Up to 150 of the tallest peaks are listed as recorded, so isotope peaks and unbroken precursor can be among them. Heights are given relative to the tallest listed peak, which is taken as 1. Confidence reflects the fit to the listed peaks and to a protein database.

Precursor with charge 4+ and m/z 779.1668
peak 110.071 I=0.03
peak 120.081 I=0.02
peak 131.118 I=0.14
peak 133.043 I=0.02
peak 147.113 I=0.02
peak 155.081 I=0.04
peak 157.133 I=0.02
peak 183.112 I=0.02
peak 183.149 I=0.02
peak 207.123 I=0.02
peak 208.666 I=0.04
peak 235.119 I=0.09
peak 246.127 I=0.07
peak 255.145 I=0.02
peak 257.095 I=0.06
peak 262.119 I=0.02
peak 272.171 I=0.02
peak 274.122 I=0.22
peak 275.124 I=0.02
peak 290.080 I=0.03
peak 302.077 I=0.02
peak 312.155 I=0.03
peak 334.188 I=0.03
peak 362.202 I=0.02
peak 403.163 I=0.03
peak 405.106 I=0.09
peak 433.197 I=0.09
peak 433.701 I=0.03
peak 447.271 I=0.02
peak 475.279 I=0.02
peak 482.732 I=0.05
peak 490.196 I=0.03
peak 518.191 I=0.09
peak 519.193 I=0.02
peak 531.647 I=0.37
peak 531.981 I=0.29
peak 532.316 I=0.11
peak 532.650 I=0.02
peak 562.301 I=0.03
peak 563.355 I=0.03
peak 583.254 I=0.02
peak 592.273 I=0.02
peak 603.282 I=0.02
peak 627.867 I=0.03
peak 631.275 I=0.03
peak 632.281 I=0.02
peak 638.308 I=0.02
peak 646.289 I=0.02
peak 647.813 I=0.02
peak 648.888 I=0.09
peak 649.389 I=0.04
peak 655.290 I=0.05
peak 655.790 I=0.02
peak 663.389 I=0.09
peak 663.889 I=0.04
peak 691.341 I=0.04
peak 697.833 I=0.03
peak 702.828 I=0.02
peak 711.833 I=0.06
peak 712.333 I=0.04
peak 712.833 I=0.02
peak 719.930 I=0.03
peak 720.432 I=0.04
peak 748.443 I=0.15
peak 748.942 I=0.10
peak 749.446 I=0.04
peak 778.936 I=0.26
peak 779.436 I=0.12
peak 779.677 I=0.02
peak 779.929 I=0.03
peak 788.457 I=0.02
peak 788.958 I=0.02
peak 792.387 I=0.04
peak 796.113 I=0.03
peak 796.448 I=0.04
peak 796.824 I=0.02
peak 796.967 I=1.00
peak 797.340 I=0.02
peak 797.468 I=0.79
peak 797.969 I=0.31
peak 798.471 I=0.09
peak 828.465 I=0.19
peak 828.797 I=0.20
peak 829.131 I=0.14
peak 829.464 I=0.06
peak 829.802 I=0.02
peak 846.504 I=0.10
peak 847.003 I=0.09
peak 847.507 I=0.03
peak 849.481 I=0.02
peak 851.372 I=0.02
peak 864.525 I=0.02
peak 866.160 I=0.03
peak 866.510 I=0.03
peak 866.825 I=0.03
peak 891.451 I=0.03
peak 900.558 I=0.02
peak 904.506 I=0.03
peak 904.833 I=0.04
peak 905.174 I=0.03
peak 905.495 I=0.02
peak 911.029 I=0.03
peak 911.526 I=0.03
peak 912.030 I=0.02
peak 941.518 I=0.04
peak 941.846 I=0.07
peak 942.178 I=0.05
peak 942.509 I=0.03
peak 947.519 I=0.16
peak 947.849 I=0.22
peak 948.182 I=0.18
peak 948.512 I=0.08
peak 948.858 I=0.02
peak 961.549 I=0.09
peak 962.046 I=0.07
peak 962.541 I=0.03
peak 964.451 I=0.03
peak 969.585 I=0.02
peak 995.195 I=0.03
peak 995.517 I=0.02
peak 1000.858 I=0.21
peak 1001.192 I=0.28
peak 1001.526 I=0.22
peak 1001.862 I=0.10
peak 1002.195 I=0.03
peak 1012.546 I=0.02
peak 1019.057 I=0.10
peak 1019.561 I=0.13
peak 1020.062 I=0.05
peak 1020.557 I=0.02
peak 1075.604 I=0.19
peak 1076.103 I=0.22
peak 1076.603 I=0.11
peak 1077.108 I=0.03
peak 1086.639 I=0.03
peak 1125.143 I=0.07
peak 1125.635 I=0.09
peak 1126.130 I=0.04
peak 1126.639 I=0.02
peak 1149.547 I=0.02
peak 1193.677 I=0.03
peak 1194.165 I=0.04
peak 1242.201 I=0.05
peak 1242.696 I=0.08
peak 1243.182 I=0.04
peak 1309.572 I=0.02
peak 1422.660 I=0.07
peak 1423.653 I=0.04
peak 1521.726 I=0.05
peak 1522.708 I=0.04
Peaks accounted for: 272.171 y2+, 969.585 y8+, 563.355 y9++, 627.867 y10++, 663.389 y11++, 719.930 y12++, 748.443 y13++, 796.967 y14++, 531.647 y14+++, 846.504 y15++, 911.029 y16++, 961.549 y17++, 1019.057 y18++, 1075.604 y19++, 1125.143 y20++, 1193.677 y21++, 796.113 y21+++, 1242.201 y22++, 828.465 y22+++, 866.160 y23+++, 904.506 y24+++, 947.519 y25+++, 1000.858 y26+++, 274.122 b2+, 403.163 b3+, 518.191 b4+, 631.275 b5+, 433.197 b7++, 964.451 b8+, 482.732 b8++, 1422.660 b12+, 711.833 b12++, 1521.726 b13+, 255.145 y2-NH3+, 788.457 y14-NH3++, 638.308 b11-H2O++, 702.828 b12-H2O++, 246.127 a2+, 490.196 a4+, 603.282 a5+, 155.081 int PG, 207.123 int PH-CO, 235.119 int PH, 290.080 int C[Carbamidomethyl]E, 334.188 int PHV, 405.106 int C[Carbamidomethyl]ED, 447.271 int IPHV, 562.301 int PHVLD, 110.071 imm(H), 120.081 imm(F), 133.043 imm(C(cam)), 275.124 b2+ isotope, 433.701 b7++ isotope, 519.193 b4+ isotope, 531.981 y14+++ isotope, 532.316 y14+++ 2nd isotope, 532.650 y14+++ 3rd isotope, 632.281 b5+ isotope, 663.889 y11++ isotope, 712.333 b12++ isotope, 712.833 b12++ 2nd isotope, 720.432 y12++ isotope, 748.942 y13++ isotope, 749.446 y13++ 2nd isotope, 788.958 y14-NH3++ isotope, 796.448 y21+++ isotope, 797.468 y14++ isotope, 797.969 y14++ 2nd isotope, 798.471 y14++ 3rd isotope, 828.797 y22+++ isotope, 829.131 y22+++ 2nd isotope, 829.464 y22+++ 3rd isotope, 847.003 y15++ isotope, 847.507 y15++ 2nd isotope, 904.833 y24+++ isotope, 905.174 y24+++ 2nd isotope, 911.526 y16++ isotope, 912.030 y16++ 2nd isotope, 947.849 y25+++ isotope, 948.182 y25+++ 2nd isotope, 948.512 y25+++ 3rd isotope, 962.046 y17++ isotope, 962.541 y17++ 2nd isotope, 1001.192 y26+++ isotope, 1001.526 y26+++ 2nd isotope, 1001.862 y26+++ 3rd isotope, 1019.561 y18++ isotope, 1020.062 y18++ 2nd isotope, 1020.557 y18++ 3rd isotope, 1076.103 y19++ isotope, 1076.603 y19++ 2nd isotope, 1077.108 y19++ 3rd isotope, 1125.635 y20++ isotope, 1126.130 y20++ 2nd isotope, 1126.639 y20++ 3rd isotope, 1242.696 y22++ isotope, 1423.653 b12+ isotope
Candidates:
- IC[Carbamidomethyl]EDIPHVLDTEVPGLAERPINIFLPR - 0.99
PTMs: carbamidomethylation on C2; Theoretical neutral mass: 3112.6379 Da; Mass error: +0.0 ppm; Explained intensity: 82%; Bonds covered: 20 of 26; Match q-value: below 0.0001; Order not fixed by the main ion series: P20-L25, P26-R27

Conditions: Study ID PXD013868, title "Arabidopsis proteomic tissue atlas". Material from Arabidopsis thaliana was analysed. Sample details: strain: Columbia-0; genotype: wild type. Protease for the digest: trypsin. Acquisition: HCD on Q Exactive HF.